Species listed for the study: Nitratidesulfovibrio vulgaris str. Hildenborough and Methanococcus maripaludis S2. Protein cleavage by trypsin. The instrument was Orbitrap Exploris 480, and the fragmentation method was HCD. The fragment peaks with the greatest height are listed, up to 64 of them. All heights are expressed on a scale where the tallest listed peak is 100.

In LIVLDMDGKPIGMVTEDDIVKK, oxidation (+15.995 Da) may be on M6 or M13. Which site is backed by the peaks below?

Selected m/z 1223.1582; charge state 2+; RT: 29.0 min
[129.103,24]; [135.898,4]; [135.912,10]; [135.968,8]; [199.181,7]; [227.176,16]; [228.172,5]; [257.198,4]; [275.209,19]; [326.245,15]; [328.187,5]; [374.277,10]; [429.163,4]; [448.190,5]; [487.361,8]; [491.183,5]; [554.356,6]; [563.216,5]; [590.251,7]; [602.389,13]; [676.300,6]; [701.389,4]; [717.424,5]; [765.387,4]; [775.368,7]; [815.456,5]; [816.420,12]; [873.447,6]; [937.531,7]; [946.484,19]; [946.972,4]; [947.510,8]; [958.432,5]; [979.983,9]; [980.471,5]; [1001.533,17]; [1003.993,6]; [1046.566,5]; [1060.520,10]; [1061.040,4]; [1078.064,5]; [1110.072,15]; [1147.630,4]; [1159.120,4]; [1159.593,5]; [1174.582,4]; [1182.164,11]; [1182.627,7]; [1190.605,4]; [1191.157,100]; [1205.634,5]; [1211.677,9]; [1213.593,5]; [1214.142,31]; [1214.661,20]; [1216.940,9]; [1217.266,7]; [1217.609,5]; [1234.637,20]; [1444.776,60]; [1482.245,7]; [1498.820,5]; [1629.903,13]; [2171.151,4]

The assignment to M6 agrees with b9 at 1001.533, y11 at 1234.637 and y13 at 1444.776, while the assignment to M13 does not. The answer is M6, corresponding to LIVLDM[Oxidation]DGKPIGMVTEDDIVKK.

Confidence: very strong
Fragment annotation:
1191.157 → prec-CH4SO 2+
1444.776 → y13
1214.142 → prec-H2O 2+
129.103 → y1-H2O
1214.661 → prec-NH3 2+
1234.637 → y11
275.209 → y2
946.484 → y17 2+
1001.533 → b9
227.176 → b2
326.245 → b3
1110.072 → y20 2+
1629.903 → y15
602.389 → y5
816.420 → b7
374.277 → y3
1211.677 → b11
979.983 → b18 2+
487.361 → y4
947.510 → y8
199.181 → a2
1003.993 → y18 2+
554.356 → b5
873.447 → b8
1159.593 → y10-H2O
1217.609 → y11-NH3
228.172 → internal VK
717.424 → y6
448.190 → internal M[Oxidation]DGK
491.183 → internal LDM[Oxidation]D
815.456 → y15 2+
1046.566 → y9
1498.820 → b14
328.187 → internal VLD
701.389 → b6
257.198 → y2-H2O